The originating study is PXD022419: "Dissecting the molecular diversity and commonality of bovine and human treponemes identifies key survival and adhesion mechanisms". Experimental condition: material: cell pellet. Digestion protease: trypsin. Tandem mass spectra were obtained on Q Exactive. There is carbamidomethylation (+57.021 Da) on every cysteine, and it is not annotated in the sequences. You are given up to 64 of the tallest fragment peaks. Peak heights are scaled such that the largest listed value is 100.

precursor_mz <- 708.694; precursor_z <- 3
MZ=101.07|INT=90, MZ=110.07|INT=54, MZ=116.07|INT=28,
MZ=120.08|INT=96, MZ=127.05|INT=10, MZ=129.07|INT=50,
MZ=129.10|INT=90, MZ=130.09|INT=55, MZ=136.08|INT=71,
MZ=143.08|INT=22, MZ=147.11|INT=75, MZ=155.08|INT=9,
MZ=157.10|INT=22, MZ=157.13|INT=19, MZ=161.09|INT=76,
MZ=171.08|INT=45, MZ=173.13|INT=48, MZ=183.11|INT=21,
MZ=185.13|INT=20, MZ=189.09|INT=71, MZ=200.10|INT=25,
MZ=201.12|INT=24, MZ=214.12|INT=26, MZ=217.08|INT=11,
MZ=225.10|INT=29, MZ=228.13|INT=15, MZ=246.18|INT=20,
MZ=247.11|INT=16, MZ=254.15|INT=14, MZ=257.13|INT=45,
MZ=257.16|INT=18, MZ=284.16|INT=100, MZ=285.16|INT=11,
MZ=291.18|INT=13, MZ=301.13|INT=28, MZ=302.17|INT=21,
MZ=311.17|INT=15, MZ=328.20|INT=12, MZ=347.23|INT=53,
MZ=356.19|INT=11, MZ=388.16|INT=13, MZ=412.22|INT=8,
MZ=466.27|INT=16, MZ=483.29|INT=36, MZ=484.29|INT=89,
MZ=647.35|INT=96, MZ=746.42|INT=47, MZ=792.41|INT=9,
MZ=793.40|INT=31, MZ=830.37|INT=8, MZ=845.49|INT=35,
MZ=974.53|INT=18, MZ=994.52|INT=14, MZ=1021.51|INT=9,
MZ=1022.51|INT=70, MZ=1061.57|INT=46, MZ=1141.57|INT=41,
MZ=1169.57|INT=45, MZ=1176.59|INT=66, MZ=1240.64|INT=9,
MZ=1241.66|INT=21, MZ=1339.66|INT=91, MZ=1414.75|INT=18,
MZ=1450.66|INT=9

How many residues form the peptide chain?
Its length is 20 residues.

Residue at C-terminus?
Lysine (K)

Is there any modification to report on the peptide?
Nope.

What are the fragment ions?
110.07: H immonium
129.07: internal-AG
129.10: y1-H2O
130.09: y1-NH3
136.08: Y immonium
147.11: y1
157.10: internal-GV
157.13: internal-LA-CO
161.09: a2
171.08: b2-H2O
173.13: internal-SL-CO
183.11: internal-SL-H2O
185.13: internal-LA
189.09: b2
200.10: internal-AQ
201.12: internal-SL
214.12: internal-GVG
217.08: internal-SE
225.10: internal-HS
228.13: internal-AGV
257.13: internal-GAQ
284.16: b3-H2O
285.16: internal-AGVG
301.13: internal-YH
302.17: b3
347.23: y3
356.19: internal-VGAQ
388.16: internal-YHS
412.22: b5-H2O
466.27: y4-H2O
484.29: y4
647.35: y5
746.42: y6
845.49: y7
974.53: y8
1061.57: y9
1176.59: y10
1339.66: y11

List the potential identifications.
* TSLAGVGAQYDSEVVYHSLK 0.99